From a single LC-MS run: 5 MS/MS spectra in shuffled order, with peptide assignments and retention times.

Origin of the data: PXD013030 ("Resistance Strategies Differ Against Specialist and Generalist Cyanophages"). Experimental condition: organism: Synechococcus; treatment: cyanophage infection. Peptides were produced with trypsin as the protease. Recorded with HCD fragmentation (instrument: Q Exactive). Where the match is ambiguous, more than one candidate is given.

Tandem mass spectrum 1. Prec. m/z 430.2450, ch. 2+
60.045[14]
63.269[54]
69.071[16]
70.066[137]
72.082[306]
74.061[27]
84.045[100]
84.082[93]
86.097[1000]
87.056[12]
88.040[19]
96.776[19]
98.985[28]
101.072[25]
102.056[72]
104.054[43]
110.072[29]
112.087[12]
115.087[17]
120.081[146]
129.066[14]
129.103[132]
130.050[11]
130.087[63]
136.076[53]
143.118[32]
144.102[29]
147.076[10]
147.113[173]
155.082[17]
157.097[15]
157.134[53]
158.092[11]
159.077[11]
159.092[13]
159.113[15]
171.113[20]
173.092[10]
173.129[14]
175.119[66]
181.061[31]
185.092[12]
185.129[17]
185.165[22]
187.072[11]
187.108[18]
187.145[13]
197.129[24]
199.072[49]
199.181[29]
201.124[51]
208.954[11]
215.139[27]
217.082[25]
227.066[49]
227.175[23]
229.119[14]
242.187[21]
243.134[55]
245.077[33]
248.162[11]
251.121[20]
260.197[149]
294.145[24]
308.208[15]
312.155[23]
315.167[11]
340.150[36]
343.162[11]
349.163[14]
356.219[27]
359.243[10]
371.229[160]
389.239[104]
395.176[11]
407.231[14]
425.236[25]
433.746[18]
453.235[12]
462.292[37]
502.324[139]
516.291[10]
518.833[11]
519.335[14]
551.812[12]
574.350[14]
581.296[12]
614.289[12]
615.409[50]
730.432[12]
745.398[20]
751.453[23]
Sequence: EDLLEIK (prob. 0.99)
Peak assignments: 147.113 is y1, 260.197 is y2, 389.239 is y3, 502.324 is y4, 615.409 is y5, 308.208 is y5²⁺, 730.432 is y6, 245.077 is b2, 129.103 is y1-H2O, 130.087 is y1-NH3, 242.187 is y2-H2O, 371.229 is y3-H2O, 227.066 is b2-H2O, 340.150 is b3-H2O, 453.235 is b4-H2O, 102.056 is a1, 217.082 is a2, 199.181 is int. LL-CO, 201.124 is int. DL-CO, 215.139 is int. LE-CO, 227.175 is int. LL, 229.119 is int. DL, 243.134 is int. LE, 356.219 is int. LLE, 84.045 is imm. E-H2O, 84.082 is imm. K-NH3, 86.097 is imm. L/I, 88.040 is imm. D
Retention time: 135.4 min

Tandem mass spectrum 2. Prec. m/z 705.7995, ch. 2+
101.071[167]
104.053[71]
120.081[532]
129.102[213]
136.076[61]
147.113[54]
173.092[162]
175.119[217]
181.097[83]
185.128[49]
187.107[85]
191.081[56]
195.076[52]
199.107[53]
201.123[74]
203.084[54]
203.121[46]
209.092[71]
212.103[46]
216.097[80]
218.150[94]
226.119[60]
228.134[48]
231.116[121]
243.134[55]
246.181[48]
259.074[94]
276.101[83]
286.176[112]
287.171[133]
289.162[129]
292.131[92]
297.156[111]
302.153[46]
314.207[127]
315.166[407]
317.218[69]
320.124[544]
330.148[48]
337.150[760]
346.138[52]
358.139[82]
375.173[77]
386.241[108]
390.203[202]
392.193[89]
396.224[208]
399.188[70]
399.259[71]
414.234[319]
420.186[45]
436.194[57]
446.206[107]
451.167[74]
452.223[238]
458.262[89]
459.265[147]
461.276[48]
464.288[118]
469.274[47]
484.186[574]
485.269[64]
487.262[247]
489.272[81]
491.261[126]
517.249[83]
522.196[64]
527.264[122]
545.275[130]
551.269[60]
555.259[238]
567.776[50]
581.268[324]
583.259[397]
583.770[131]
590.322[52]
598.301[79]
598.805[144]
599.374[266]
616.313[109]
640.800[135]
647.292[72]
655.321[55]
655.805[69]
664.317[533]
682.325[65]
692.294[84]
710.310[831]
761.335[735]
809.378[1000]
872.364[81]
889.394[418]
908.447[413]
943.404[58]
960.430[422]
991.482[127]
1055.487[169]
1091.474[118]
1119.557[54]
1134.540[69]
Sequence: DGFMAQGGC[Carbamidomethyl]PNTR (prob. 0.99)
Peak assignments: 175.119 is y1, 487.262 is y4, 647.292 is y5, 761.335 is y7, 889.394 is y8, 960.430 is y9, 1091.474 is y10, 320.124 is b3, 451.167 is b4, 522.196 is b5, 872.364 is y8-NH3, 436.194 is y8-H2O²⁺, 943.404 is y9-NH3, 292.131 is a3, 101.071 is imm. Q, 104.053 is imm. M, 120.081 is imm. F
Retention time: 97.6 min

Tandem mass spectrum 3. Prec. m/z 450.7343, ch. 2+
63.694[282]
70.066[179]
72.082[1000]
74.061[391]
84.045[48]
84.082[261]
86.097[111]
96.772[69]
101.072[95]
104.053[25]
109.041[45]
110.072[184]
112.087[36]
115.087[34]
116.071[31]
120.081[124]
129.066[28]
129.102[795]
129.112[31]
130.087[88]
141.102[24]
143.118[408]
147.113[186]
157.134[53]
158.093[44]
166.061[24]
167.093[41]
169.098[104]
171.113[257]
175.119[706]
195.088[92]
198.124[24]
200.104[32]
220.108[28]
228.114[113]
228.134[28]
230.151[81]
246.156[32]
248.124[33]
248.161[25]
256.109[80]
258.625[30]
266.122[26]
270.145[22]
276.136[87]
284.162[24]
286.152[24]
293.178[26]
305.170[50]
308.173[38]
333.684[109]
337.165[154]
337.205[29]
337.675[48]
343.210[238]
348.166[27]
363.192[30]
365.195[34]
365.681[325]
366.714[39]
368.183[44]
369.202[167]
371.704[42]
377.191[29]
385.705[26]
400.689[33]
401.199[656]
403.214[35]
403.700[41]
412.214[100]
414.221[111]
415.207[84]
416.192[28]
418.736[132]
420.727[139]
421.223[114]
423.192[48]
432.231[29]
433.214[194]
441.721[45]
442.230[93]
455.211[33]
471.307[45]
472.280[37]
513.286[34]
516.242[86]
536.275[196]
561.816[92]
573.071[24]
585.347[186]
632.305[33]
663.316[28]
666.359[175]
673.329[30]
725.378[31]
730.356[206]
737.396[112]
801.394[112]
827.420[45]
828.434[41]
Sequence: VAGHLM[Oxidation]EK (prob. 0.99)
Peak assignments: 147.113 is y1, 423.192 is y3, 536.275 is y4, 673.329 is y5, 730.356 is y6, 365.681 is y6²⁺, 801.394 is y7, 401.199 is y7²⁺, 171.113 is b2, 228.134 is b3, 365.195 is b4, 129.102 is y1-H2O, 130.087 is y1-NH3, 472.280 is y4-CH4SO, 666.359 is y6-CH4SO, 333.684 is y6-CH4SO²⁺, 737.396 is y7-CH4SO, 369.202 is y7-CH4SO²⁺, 143.118 is a2, 418.736 is parent-CH4SO²⁺, 266.122 is int. AGH, 308.173 is int. GHL, 72.082 is imm. V, 84.045 is imm. E-H2O, 84.082 is imm. K-NH3, 86.097 is imm. L/I, 104.053 is imm. M, 110.072 is imm. H
Retention time: 47.5 min

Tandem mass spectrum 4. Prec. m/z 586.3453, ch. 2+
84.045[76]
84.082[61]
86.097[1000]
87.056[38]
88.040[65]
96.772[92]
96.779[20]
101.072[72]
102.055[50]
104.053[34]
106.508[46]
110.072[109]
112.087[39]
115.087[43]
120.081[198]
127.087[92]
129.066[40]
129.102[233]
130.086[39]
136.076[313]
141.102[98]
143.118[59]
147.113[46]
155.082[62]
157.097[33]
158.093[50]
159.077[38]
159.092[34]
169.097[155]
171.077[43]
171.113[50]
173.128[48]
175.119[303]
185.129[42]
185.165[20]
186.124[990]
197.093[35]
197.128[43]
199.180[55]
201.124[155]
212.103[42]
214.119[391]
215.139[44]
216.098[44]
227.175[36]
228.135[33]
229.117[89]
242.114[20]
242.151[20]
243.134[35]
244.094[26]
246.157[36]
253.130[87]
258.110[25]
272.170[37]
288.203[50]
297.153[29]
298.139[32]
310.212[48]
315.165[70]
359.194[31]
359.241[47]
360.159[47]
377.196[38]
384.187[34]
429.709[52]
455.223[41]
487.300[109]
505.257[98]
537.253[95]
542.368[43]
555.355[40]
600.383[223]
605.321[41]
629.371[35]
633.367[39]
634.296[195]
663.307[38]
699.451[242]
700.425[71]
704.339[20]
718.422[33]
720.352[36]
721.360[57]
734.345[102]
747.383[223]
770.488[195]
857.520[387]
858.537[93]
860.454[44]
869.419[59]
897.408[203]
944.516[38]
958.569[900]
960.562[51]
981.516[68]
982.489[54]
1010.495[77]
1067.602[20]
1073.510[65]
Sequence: NVTSAVIQALR (prob. 0.99)
Peak assignments: 175.119 is y1, 288.203 is y2, 359.241 is y3, 487.300 is y4, 600.383 is y5, 699.451 is y6, 770.488 is y7, 857.520 is y8, 958.569 is y9, 214.119 is b2, 315.165 is b3, 158.093 is y1-NH3, 197.093 is b2-NH3, 297.153 is b3-H2O, 298.139 is b3-NH3, 384.187 is b4-H2O, 455.223 is b5-H2O, 87.056 is a1, 186.124 is a2, 143.118 is int. AV-CO, 159.077 is int. SA, 171.113 is int. AV, 173.128 is int. VT-CO, 185.129 is int. AL, 201.124 is int. VT, 242.151 is int. IQ, 359.194 is int. VTSA, 84.045 is imm. Q-NH3, 86.097 is imm. L/I, 101.072 is imm. Q, 112.087 is imm. R-NH3
Retention time: 170.9 min

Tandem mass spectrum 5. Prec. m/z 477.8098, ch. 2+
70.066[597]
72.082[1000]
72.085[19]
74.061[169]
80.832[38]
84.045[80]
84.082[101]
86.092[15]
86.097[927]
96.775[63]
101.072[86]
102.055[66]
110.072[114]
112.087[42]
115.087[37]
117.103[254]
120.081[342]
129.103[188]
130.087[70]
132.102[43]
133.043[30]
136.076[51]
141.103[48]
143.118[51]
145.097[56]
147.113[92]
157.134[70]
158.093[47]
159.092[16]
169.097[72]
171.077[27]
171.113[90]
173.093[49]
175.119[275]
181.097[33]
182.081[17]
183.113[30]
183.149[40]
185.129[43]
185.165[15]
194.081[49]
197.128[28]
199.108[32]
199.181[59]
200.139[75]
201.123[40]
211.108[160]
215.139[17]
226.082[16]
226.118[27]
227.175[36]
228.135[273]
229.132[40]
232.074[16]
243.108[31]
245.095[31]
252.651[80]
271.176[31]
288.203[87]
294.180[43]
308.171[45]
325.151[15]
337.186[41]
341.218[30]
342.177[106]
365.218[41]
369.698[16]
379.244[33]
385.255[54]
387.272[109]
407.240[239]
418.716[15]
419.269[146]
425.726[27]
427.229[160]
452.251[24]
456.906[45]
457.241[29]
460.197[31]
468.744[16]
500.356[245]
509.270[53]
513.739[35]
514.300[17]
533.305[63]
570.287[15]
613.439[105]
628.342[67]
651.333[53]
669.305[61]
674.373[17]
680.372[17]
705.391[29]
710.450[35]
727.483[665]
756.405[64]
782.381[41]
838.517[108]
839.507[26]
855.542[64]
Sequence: VQNILVLR (prob. 0.99)
Peak assignments: 175.119 is y1, 288.203 is y2, 387.272 is y3, 500.356 is y4, 613.439 is y5, 727.483 is y6, 855.542 is y7, 228.135 is b2, 342.177 is b3, 158.093 is y1-NH3, 271.176 is y2-NH3, 710.450 is y6-NH3, 838.517 is y7-NH3, 211.108 is b2-NH3, 325.151 is b3-NH3, 200.139 is a2, 199.181 is int. IL-CO, 227.175 is int. IL, 243.108 is int. QN, 341.218 is int. NIL, 72.082 is imm. V, 84.045 is imm. Q-NH3, 86.097 is imm. L/I, 101.072 is imm. Q, 112.087 is imm. R-NH3
Retention time: 142.6 min